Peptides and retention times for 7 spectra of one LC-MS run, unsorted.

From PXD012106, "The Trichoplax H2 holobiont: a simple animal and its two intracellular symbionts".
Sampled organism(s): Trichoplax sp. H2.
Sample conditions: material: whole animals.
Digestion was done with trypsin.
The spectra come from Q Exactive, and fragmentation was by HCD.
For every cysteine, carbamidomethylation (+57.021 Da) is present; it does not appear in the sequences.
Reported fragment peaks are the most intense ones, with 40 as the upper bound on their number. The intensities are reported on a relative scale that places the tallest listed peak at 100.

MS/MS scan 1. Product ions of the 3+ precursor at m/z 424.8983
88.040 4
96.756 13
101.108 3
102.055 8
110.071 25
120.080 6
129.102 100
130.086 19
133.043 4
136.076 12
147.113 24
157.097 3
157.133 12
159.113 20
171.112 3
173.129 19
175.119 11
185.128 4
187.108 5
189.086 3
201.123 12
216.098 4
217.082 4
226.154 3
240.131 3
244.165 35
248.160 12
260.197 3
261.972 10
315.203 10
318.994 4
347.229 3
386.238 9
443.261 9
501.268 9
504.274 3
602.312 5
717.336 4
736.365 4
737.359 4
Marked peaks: 147.113 y1+ +K, 244.165 y2+ +P, 386.238 y4+ +AA, 501.268 y5+ +D, 602.312 y6+ +T, 717.336 y7+ +D, 315.203 b3+ +KVS, 443.261 b4+ +Q, 129.102 y1-H2O+, 130.086 y1-NH3+, 226.154 y2-H2O+, 101.108 a1+, 88.040 immonium D
Call: KVSQLDTDAAPK
Estimated probability: 99%
Eluted at 53.0 min

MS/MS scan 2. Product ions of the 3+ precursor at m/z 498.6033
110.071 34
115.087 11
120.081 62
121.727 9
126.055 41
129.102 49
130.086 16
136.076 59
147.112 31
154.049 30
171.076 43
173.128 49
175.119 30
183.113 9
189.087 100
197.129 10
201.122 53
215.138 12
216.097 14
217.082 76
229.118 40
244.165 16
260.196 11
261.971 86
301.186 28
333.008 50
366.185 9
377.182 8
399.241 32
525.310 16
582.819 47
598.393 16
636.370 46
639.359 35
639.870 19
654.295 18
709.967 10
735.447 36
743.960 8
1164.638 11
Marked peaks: 147.112 y1+ +K, 244.165 y2+ +P, 301.186 y3+ +G, 598.393 y6+ +ALL, 735.447 y7+ +H, 525.310 y10++ +SQV, 1164.638 y11+ +D, 582.819 y11++, 639.359 y12++ +I, 217.082 b2+ +SE, 129.102 y1-H2O+, 130.086 y1-NH3+, 189.087 a2+, 110.071 immonium H
Call: SEIDSQVHALLGPK
Estimated probability: 99%
Eluted at 175.9 min

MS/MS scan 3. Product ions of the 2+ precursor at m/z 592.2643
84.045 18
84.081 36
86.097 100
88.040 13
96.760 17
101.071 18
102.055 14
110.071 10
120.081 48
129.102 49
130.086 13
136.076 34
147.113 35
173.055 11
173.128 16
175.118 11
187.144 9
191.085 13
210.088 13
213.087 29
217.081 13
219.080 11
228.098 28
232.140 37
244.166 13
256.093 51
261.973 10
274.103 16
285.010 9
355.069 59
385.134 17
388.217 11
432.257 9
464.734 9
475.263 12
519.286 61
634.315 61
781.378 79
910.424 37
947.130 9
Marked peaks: 175.118 y1+ +R, 232.140 y2+ +G, 432.257 y4+ +SI, 519.286 y5+ +S, 634.315 y6+ +D, 781.378 y7+ +F, 910.424 y8+ +E, 173.055 b2+ +DG, 274.103 b3+ +T, 256.093 b3-H2O+, 385.134 b4-H2O+, 88.040 a1+, 84.045 immonium E-H2O, 86.097 immonium L/I, 102.055 immonium E, 120.081 immonium F
Call: DGTEFDSSIGR
Estimated probability: 99%
Eluted at 123.4 min

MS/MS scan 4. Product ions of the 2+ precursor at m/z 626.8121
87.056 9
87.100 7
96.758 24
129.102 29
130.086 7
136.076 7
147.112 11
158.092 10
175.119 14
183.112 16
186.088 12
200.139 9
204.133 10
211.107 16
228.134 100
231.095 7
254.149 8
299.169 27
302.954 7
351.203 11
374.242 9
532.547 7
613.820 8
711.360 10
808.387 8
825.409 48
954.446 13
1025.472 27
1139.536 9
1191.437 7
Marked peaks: 147.112 y1+ +K, 374.242 y3+ +NL, 711.360 y6+ +SSY, 825.409 y7+ +N, 954.446 y8+ +E, 1025.472 y9+ +A, 1139.536 y10+ +N, 228.134 b2+ +IN, 299.169 b3+ +A, 129.102 y1-H2O+, 130.086 y1-NH3+, 808.387 y7-NH3+, 211.107 b2-NH3+, 200.139 a2+, 158.092 NA-CO internal, 186.088 NA internal, 87.056 immonium N, 136.076 immonium Y
Call: INAENSSYNLK
Estimated probability: 99%
Eluted at 77.3 min

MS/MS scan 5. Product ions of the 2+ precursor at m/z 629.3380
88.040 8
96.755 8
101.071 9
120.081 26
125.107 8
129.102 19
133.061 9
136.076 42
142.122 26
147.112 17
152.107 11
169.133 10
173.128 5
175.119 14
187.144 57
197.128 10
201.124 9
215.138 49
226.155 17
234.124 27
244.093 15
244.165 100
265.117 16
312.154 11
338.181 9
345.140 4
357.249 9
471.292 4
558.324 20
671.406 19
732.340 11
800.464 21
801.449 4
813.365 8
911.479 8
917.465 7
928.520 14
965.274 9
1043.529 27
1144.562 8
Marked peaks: 147.112 y1+ +K, 244.165 y2+ +P, 357.249 y3+ +I, 471.292 y4+ +N, 558.324 y5+ +S, 671.406 y6+ +L, 1043.529 y9+ +DQE, 215.138 b2+ +LT, 129.102 y1-H2O+, 226.155 y2-H2O+, 911.479 y8-NH3+, 197.128 b2-H2O+, 312.154 b3-H2O+, 187.144 a2+, 173.128 LS-CO internal, 201.124 LS internal, 244.093 DQ internal, 345.140 TDQ internal, 88.040 immonium D, 101.071 immonium Q
Call: LTDQELSNIPK
Estimated probability: 99%
Eluted at 137.3 min

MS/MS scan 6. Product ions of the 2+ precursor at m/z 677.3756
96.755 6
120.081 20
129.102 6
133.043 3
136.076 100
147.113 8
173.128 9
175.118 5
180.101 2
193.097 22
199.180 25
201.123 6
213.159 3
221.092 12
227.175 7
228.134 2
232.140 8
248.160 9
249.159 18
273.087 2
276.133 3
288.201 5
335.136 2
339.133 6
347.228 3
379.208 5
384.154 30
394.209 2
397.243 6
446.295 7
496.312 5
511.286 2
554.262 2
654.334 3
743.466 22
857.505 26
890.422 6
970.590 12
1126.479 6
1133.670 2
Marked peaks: 147.113 y1+ +K, 248.160 y2+ +T, 347.228 y3+ +V, 446.295 y4+ +V, 743.466 y7+ +PTV, 857.505 y8+ +N, 970.590 y9+ +I, 221.092 b2+ +GY, 384.154 b3+ +Y, 129.102 y1-H2O+, 193.097 a2+, 173.128 TV-CO internal, 201.123 TV internal, 228.134 IN internal, 397.243 PTVV internal, 496.312 PTVVV internal, 554.262 YYIN internal, 136.076 immonium Y
Call: GYYINPTVVVTK
Estimated probability: 99%
Eluted at 202.8 min

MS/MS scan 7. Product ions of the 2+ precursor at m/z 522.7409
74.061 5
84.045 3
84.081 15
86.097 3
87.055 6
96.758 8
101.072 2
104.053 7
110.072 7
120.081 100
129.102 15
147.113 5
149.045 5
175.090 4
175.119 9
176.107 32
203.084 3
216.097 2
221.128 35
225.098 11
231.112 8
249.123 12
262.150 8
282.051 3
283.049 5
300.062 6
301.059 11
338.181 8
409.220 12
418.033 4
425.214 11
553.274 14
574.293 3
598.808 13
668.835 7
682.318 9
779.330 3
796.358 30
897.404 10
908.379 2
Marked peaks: 175.119 y1+ +R, 262.150 y2+ +S, 425.214 y3+ +Y, 553.274 y4+ +Q, 682.318 y5+ +E, 796.358 y6+ +N, 897.404 y7+ +T, 249.123 b2+ +FT, 779.330 y6-NH3+, 231.112 b2-H2O+, 221.128 a2+, 216.097 TN internal, 74.061 immonium T, 84.045 immonium E-H2O, 87.055 immonium N, 101.072 immonium Q, 120.081 immonium F
Call: FTNEQYSR
Estimated probability: 99%
Eluted at 46.3 min